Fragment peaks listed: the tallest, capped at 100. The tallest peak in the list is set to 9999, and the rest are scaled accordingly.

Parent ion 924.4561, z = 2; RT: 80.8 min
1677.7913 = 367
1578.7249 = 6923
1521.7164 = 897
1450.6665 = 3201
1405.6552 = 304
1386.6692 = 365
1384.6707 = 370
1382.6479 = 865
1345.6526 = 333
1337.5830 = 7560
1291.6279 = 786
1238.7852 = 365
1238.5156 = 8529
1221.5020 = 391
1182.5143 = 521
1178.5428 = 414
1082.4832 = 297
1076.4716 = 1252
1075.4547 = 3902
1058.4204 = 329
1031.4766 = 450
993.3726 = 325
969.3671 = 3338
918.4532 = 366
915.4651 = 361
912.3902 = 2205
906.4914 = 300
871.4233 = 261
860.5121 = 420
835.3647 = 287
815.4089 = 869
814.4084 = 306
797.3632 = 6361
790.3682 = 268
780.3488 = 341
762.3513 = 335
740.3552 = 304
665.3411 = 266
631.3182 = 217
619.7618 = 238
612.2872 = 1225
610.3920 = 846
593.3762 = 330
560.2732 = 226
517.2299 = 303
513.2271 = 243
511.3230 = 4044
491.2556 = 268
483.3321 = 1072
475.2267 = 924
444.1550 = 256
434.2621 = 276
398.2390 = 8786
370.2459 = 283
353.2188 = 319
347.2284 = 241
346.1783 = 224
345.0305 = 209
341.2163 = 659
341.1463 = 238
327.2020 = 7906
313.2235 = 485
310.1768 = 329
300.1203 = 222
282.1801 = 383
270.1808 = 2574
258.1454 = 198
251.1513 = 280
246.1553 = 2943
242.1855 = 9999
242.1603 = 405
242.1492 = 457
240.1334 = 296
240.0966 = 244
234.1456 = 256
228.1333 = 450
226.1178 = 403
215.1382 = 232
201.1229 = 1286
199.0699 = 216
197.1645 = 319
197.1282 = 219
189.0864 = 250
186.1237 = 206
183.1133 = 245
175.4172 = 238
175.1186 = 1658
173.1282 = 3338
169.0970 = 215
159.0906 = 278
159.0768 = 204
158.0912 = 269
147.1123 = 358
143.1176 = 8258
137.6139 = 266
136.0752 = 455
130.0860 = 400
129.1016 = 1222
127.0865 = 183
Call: [Carbamidomethyl]-LVGAIVYYDGQHNDAR
Estimated confidence: fairly high, 90%
Theoretical neutral mass: 1846.8962 Da
Error: +0.8 ppm
Matched intensity: 74%
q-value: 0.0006
Precursor neutral mass: 1846.898 Da
Residues whose order the peaks leave open: G10-Q11, N13-D14
Identified fragments: 136.0752 = Imm-Y, 143.1176 = a1, 158.0912 = y1-NH3, 175.1186 = y1, 228.1333 = int VGA, 242.1492 = int GAI, 242.1855 = a2, 246.1553 = y2, 270.1808 = b2, 327.2020 = b3, 341.2163 = int VGAI, 370.2459 = a4, 398.2390 = b4, 475.2267 = y4, 511.3230 = b5, 610.3920 = b6, 612.2872 = y5, 619.7618 = y10++, 797.3632 = y7, 912.3902 = y8, 1058.4204 = y9-NH3, 1075.4547 = y9, 1238.5156 = y10, 1337.5830 = y11, 1450.6665 = y12, 1521.7164 = y13, 1578.7249 = y14, 1677.7913 = y15

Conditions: Source species: Mus musculus. Recorded for this sample: genotype: wild type. The protein sample was treated with trypsin for digestion. Spectra were acquired by HCD fragmentation; the instrument was Q Exactive Plus.